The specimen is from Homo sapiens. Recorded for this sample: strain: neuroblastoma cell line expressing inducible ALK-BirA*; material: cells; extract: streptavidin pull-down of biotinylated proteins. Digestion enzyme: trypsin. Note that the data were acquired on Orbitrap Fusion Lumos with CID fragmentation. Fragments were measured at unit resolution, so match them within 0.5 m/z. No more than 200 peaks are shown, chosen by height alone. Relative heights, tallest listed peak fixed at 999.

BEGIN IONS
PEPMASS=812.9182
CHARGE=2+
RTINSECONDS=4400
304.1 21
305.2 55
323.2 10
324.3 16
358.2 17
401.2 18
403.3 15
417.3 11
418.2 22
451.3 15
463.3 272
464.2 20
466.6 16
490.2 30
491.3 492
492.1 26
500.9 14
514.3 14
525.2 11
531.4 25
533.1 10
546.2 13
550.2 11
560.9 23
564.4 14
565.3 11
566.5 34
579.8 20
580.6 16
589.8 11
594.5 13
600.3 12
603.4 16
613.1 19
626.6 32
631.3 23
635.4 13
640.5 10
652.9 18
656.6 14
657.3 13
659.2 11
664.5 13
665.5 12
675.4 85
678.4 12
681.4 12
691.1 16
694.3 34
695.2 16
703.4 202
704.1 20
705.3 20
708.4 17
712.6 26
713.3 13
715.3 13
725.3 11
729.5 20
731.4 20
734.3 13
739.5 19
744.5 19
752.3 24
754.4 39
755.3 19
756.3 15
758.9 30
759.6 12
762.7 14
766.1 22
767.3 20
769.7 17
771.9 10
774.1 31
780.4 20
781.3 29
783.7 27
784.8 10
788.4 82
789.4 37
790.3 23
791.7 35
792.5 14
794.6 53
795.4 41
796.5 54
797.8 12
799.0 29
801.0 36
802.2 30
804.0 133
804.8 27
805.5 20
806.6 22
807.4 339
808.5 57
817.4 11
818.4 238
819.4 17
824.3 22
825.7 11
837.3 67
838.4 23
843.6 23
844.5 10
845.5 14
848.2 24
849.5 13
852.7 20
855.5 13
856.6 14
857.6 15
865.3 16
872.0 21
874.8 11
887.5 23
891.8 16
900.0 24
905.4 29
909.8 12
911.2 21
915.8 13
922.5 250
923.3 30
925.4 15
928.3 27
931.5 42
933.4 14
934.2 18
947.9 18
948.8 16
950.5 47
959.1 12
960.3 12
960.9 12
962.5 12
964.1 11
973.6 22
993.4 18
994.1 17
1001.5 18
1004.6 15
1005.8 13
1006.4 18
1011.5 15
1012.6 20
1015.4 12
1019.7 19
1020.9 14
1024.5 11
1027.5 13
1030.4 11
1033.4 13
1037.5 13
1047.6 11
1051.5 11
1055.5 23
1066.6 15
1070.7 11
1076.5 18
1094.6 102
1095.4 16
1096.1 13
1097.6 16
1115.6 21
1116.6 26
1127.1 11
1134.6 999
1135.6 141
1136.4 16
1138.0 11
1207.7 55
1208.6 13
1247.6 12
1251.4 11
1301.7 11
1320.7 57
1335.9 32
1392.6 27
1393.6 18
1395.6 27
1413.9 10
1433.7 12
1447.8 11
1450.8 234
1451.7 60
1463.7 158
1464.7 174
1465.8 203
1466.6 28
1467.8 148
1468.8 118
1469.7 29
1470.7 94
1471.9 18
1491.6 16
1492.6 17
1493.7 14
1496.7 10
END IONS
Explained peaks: y3 (418.2), y4 (531.4), y5 (694.3), y6 (807.4), y7 (922.5), y9 (1134.6), b1 (491.3), b3 (703.4), b4 (818.4), b5 (931.5), b6 (1094.6), b7 (1207.7), b9 (1450.8), y7-NH3 (905.4), y9-H2O (1116.6), a1 (463.3), a3 (675.4), p-H2O++ (804.0), b1 isotope (492.1), y5 isotope (695.2), y6 isotope (808.5), b4 isotope (819.4), b6 isotope (1095.4), y9 isotope (1135.6), b7 isotope (1208.6), b9 isotope (1451.7)
Rank 1: [TMTpro]-WPN[Deamidated]DLYLQDR
Match confidence: 0.99
PTMs: a TMTpro tag on the N-terminus and deamidation on N3
Chemical formula: C68[13C]7H110N16[15N]2O22
Calculated monoisotopic mass: 1623.8218 Da
Precursor error: +0.1 ppm
Matched intensity: 49%
Cleavages seen: 7 of 9
Source protein: Bifunctional ligase/repressor BirA (birA, P06709)
Measured neutral mass: 1623.822 Da